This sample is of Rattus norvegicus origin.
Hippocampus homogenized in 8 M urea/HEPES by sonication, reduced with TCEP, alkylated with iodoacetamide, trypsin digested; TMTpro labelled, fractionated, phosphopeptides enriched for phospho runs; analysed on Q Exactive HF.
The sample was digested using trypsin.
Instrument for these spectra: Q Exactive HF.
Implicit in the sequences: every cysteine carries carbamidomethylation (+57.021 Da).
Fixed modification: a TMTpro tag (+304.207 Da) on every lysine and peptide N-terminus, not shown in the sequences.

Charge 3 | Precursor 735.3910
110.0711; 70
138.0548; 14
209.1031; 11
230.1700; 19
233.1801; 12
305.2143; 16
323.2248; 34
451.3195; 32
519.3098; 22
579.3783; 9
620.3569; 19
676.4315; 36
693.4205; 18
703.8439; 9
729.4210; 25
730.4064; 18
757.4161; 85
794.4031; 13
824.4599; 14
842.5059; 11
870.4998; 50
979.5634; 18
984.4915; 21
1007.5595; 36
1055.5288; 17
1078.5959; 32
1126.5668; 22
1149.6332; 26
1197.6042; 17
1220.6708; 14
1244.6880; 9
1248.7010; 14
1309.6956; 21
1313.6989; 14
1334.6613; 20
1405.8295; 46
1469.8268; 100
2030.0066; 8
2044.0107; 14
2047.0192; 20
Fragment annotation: 110.07 -> Imm-H | 209.10 -> internal HA | 305.21 -> whole tag | 451.32 -> y1 | 519.31 -> b2 | 579.38 -> y2 | 620.36 -> b3 | 693.42 -> y3 | 729.42 -> a4 | 757.42 -> b4 | 824.46 -> y4 | 842.51 -> a5 | 870.50 -> b5 | 979.56 -> a6 | 984.49 -> y5 | 1007.56 -> b6 | 1055.53 -> y6 | 1078.60 -> b7 | 1126.57 -> y7 | 1149.63 -> b8 | 1197.60 -> y8 | 1220.67 -> b9 | 1334.66 -> y9
Best match: VDTHIHAAACMNQK - firm, 99%
Modifications: only the fixed ones
Elemental formula: C81[13C]14H156N24[15N]4O27S2
Calculated mass: 2203.1487 Da
Precursor mass error: +1.1 ppm
Share of listed intensity explained: 60%
Bonds covered: 12 of 13
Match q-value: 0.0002
Residues whose order the peaks leave open: V1-D2